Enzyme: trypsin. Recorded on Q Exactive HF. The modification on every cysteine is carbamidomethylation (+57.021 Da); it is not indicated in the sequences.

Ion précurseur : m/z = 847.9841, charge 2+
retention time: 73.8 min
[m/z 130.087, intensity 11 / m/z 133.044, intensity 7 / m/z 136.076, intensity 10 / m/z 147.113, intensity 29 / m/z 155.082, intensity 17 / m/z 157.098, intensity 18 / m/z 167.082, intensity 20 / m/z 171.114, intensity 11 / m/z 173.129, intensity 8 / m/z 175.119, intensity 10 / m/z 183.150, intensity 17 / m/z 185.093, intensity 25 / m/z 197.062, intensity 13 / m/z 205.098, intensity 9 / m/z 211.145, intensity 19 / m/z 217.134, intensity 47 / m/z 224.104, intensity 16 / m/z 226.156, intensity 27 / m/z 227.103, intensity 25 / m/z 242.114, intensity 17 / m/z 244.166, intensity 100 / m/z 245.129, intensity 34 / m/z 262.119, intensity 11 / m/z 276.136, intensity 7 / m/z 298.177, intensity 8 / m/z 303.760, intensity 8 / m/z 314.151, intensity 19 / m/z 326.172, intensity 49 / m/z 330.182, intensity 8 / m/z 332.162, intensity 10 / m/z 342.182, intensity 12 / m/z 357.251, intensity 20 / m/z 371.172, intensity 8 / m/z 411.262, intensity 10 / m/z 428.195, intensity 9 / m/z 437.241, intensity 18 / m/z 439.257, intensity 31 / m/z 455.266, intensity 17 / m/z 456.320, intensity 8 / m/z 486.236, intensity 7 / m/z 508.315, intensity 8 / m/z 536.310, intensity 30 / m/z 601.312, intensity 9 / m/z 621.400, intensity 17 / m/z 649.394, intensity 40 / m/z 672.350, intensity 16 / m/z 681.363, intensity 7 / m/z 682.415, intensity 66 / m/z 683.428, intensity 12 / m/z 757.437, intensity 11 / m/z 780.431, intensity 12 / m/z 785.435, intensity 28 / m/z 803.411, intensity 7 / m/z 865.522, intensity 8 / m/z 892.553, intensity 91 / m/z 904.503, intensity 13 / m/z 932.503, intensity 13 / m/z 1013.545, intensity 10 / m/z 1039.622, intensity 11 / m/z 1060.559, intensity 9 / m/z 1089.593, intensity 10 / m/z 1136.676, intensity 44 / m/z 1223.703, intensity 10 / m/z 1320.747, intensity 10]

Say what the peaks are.
147.113: y1+ +K
244.166: y2+ +P
357.251: y3+ +L
456.320: y4+ +V
682.415: y6+ +PE
892.553: y8+ +PL
1039.622: y9+ +F
1136.676: y10+ +P
1223.703: y11+ +S
171.114: b2+ +IG
803.411: b8+
1013.545: b10+ +PL
130.087: y1-NH3+
226.156: y2-H2O+
224.104: int GPS-H2O
242.114: int GPS
262.119: int GFG
314.151: int SPF-H2O
326.172: int PEV
332.162: int SPF
342.182: int PFP
437.241: int PLPE
439.257: int LPEV
455.266: int PFPL
536.310: int PLPEV
649.394: int PLPEVL
681.363: int PFPLPE

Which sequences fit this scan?
IGFGPSPFPLPEVLPK
How sure: 0.99

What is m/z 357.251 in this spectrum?
You are looking at y3+ at m/z 357.251, which corresponds to the last 3 residues (LPK), charge 1+.

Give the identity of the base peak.
For m/z 244.166, the assignment is y2+: the last 2 residues (PK), charge 1+.

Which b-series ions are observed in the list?
b2, b8 and b10.

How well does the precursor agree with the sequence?
Computed m/z 847.9794, giving +5.5 ppm error.